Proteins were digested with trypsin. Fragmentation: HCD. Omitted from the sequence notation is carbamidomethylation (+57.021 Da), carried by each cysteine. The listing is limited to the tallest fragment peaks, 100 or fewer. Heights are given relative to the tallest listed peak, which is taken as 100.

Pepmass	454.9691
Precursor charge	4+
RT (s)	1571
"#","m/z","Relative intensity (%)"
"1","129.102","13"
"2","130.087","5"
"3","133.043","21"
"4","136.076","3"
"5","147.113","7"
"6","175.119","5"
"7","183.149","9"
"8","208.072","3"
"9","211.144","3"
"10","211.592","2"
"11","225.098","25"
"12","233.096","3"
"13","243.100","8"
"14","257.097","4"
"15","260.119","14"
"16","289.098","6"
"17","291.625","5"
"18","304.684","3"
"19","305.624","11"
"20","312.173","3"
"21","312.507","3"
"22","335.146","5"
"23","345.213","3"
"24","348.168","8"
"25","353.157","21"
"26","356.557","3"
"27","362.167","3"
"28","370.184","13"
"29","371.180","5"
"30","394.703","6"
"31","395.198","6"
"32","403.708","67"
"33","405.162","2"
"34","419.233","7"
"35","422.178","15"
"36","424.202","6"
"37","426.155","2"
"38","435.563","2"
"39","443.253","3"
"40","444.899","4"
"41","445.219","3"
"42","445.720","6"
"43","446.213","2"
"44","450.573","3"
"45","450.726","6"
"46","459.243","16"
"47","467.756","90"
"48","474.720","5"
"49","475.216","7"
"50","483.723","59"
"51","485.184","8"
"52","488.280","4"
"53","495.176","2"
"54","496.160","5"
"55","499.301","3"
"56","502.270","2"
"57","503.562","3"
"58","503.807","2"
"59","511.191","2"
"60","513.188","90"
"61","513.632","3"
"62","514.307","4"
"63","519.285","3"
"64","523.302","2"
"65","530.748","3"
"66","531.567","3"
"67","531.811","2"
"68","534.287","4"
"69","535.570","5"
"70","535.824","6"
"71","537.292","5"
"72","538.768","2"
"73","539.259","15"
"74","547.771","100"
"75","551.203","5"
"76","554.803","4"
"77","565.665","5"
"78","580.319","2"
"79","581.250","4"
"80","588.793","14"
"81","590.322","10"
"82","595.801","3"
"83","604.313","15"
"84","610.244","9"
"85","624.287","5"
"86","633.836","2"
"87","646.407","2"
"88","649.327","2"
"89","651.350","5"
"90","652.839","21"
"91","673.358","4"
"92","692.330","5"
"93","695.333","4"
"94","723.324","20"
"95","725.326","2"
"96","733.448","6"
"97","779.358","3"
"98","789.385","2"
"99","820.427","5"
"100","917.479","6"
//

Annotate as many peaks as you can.
m/z 147.113: y1 +K
m/z 534.287: y4 +CAR
m/z 419.233: y6++ +FR
m/z 467.756: y7++ +P
m/z 312.173: y7+++
m/z 547.771: y8++ +C
m/z 604.313: y9++ +L
m/z 652.839: y10++ +P
m/z 435.563: y10+++
m/z 225.098: b2 +SH
m/z 353.157: b3 +Q
m/z 513.188: b4 +C
m/z 257.097: b4++
m/z 610.244: b5 +P
m/z 305.624: b5++
m/z 723.324: b6 +L
m/z 362.167: b6++
m/z 129.102: y1-H2O
m/z 130.087: y1-NH3
m/z 673.358: y5-NH3
m/z 820.427: y6-NH3
m/z 917.479: y7-NH3
m/z 459.243: y7-NH3++
m/z 539.259: y8-NH3++
m/z 595.801: y9-NH3++
m/z 335.146: b3-H2O
m/z 495.176: b4-H2O
m/z 496.160: b4-NH3
m/z 695.333: a6
m/z 183.149: internal-PL-CO
m/z 211.144: internal-PL
m/z 289.098: internal-QC
m/z 405.162: internal-CPF
m/z 426.155: internal-HQC
m/z 133.043: immonium C(cam)
m/z 312.507: y7+++ 13C

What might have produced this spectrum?
SHQCPLCPFRCARK
ID confidence: near certain

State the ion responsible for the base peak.
m/z 547.771 is due to y8++, that is, the last 8 residues (CPFRCARK), charge 2+.

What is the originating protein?
Zinc finger protein 827 (ZNF827, Q17R98), residues 401 to 414.